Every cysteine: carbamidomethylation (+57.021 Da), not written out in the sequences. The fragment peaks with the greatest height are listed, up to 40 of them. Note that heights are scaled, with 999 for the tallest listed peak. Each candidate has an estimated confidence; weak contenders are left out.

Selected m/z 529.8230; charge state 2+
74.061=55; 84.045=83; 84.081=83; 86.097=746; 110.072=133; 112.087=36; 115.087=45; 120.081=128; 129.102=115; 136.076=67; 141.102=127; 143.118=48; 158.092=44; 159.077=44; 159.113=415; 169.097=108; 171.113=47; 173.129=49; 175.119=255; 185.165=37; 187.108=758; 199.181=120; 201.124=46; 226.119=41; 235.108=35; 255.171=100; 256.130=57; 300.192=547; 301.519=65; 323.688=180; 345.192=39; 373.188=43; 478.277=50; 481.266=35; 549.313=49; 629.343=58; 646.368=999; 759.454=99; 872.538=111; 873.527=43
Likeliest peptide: SVLIPAGFVR
Certainty: secure, 99%
PTMs: none; Mass error: +2.9 ppm; Explained intensity: 76%; Bonds covered: 6 of 9; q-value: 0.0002; Neutral mass: 1057.631 Da; Order not shown by the fragments: S1-V2, G7-V9
Ion assignments: y1 at 175.119; y4 at 478.277; y5 at 549.313; y6 at 646.368; y6++ at 323.688; y7 at 759.454; y8 at 872.538; b2 at 187.108; b3 at 300.192; y1-NH3 at 158.092; y6-NH3 at 629.343; b2-H2O at 169.097; a2 at 159.113; internal-PAG at 226.119; internal-PAGF at 373.188; immonium L/I at 86.097; immonium R-NH3 at 112.087; immonium F at 120.081

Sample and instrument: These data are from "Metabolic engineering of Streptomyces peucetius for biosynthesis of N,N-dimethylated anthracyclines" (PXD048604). The sample is from Streptomyces peucetius subsp. caesius. Enzyme: trypsin. The mass spectrometer used was Q Exactive HF, with HCD as the fragmentation method.